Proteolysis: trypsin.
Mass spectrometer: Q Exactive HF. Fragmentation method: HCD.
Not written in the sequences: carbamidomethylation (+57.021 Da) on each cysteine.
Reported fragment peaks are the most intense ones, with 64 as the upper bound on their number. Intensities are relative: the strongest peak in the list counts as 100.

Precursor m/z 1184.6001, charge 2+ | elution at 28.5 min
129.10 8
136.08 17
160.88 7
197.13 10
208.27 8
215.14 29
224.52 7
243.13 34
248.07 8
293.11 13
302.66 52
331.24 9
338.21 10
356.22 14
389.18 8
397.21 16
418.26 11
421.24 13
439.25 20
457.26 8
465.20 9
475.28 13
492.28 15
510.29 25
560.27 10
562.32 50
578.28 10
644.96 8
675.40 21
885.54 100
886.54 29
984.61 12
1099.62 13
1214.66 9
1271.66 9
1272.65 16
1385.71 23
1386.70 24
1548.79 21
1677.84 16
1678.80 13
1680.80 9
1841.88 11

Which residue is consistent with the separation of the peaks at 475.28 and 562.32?
Spacing 87.04 -> serine (S), residue mass 87.03.

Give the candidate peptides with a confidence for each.
ELLTAYEYNGDDVPIISGSALK
Match confidence: 0.99
Other possibilities: n/a

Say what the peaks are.
y1-H2O	129.10
imm Y	136.08
internal VP	197.13
a2	215.14
b2	243.13
internal YE	293.11
y3	331.24
b3-H2O	338.21
b3	356.22
y4	418.26
b4-H2O	439.25
b4	457.26
internal TAYE	465.20
y5	475.28
b5-H2O	510.29
y6	562.32
y7	675.40
y9	885.54
y10	984.61
y11	1099.62
y12	1214.66
y14	1385.71
y14 13C	1386.70
y15	1548.79
y16	1677.84

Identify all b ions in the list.
b2, b3 and b4.

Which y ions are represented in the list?
y3, y4, y5, y6, y7, y9, y10, y11, y12, y14, y15 and y16.